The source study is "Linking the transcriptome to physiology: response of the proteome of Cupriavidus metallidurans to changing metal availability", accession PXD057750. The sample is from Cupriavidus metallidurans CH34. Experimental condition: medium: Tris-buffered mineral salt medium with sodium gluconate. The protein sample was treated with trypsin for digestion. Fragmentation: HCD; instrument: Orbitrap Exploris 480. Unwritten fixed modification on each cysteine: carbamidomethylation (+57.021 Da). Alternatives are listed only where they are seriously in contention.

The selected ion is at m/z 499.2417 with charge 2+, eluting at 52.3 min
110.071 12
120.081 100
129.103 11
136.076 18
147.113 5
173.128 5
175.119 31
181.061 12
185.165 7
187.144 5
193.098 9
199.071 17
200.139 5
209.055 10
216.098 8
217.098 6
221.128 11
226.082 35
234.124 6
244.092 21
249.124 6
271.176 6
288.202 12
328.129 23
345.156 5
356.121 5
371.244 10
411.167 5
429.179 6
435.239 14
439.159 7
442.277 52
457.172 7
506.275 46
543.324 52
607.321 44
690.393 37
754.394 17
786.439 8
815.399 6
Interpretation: ENFTAM(ox)LR (99%)
Formula: C42H68N12O14S; Error: -1.0 ppm; Share of listed intensity explained: 70%; Bonds covered: 6 of 7; Organism: Cupriavidus metallidurans; Observed mass: 996.469 Da; Stretches of unproven order: E1-N2
What each peak is: 120.081 (imm F), 175.119 (y1), 216.098 (a2), 221.128 (int(FT-CO)), 226.082 (b2-H2O), 244.092 (b2), 249.124 (int(FT)), 271.176 (y2-NH3), 288.202 (y2), 435.239 (y3), 442.277 (y4-CH4SO), 506.275 (y4), 543.324 (y5-CH4SO), 607.321 (y5), 690.393 (y6-CH4SO), 754.394 (y6)